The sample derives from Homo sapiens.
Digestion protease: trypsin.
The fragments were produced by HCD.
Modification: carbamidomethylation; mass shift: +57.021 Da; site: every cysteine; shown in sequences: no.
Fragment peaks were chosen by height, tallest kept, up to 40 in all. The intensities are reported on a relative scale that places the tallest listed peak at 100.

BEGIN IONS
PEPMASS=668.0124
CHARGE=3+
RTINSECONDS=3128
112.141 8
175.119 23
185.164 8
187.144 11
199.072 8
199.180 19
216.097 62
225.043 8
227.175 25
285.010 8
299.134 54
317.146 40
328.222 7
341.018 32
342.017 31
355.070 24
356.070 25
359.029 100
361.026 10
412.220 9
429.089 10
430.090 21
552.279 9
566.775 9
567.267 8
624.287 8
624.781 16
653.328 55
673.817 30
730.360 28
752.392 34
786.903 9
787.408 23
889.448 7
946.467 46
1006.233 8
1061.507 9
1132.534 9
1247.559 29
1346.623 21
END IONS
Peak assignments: 175.119 y1 | 199.072 b2-NH3 | 199.180 internal II-CO | 216.097 b2 | 227.175 internal II | 299.134 b3-H2O | 317.146 b3 | 328.222 internal TII | 412.220 b4-H2O | 552.279 y4 | 566.775 y10++ | 624.287 y11++ | 653.328 y5 | 673.817 y12++ | 730.360 y13++ | 752.392 y6 | 786.903 y14++ | 889.448 y7 | 946.467 y8 | 1061.507 y9 | 1132.534 y10 | 1247.559 y11 | 1346.623 y12
Match: TNTIILVDADGHVTFTER
Certainty: firm
Precursor error: -0.7 ppm
Organism: Homo sapiens
Order not fixed by the main ion series: T1-N2, F15-E17